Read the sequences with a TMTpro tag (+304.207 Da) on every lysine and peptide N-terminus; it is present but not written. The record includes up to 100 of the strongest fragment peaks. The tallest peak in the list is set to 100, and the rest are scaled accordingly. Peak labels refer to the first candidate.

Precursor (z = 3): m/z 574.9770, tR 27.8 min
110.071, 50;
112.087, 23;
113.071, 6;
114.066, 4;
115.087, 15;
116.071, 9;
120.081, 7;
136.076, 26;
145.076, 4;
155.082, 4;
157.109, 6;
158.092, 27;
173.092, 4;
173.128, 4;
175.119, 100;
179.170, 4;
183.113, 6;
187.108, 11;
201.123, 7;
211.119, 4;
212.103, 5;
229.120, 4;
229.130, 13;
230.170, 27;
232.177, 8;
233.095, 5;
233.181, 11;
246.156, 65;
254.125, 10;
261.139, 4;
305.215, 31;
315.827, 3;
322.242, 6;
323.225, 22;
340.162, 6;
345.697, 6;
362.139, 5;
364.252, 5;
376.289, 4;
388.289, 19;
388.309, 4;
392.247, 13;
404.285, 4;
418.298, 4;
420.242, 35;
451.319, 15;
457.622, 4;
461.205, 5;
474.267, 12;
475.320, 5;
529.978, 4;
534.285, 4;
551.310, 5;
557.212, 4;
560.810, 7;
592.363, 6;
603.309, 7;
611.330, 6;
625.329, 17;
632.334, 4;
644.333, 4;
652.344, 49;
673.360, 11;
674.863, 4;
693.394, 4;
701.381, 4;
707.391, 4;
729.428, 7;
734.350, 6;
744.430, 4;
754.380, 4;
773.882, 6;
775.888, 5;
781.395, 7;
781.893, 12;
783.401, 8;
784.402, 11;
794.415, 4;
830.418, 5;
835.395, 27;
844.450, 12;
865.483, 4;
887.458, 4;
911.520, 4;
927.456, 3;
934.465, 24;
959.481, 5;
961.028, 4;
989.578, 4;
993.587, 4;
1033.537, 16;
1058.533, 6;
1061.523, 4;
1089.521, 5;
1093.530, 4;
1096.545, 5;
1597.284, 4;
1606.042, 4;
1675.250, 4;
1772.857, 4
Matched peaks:
- y(1)+, 175.119
- y(2)+, 246.156
- y(11)++, 652.344
- b(1)+, 420.242
- whole tag, 305.215
- y(7)+, 835.395
- y(1)-NH3+, 158.092
- y(8)+, 934.465
- R-NH3 immonium, 112.087
- b(8)++, 625.329
- y(9)+, 1033.537
- a(1)+, 392.247
- y(2)-NH3+, 229.130
- y(4)+, 474.267
- b(3)-NH3+, 673.360
- y(5)+, 603.309
- int. VT, 201.123
- b(7)++, 560.810
- b(3)++, 345.697
- y(1)-H2O+, 157.109
- y(6)+, 734.350
- int. VT-H2O, 183.113
- int. TM, 233.095
- int. VTME, 461.205
- int. TME, 362.139
- b(6)+, 989.578
- b(9)++, 674.863
- b(2)+, 534.285
- int. EV, 229.120
- int. VT-CO, 173.128
Likeliest peptide: DNRVVTMEVEAR
Confidence: confident, 99%
Other contenders: n/a
Calculated monoisotopic mass: 1721.9055 Da; Error: +2.1 ppm; Bonds covered: 11 of 11; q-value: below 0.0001; Source protein: Copine-1 (CPNE1, Q99829); Precursor neutral mass: 1721.909 Da

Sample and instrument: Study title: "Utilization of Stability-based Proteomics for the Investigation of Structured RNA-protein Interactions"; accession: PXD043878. Sample from Homo sapiens. enzyme=trypsin. Precursors were fragmented using HCD; instrument: Orbitrap Exploris 480.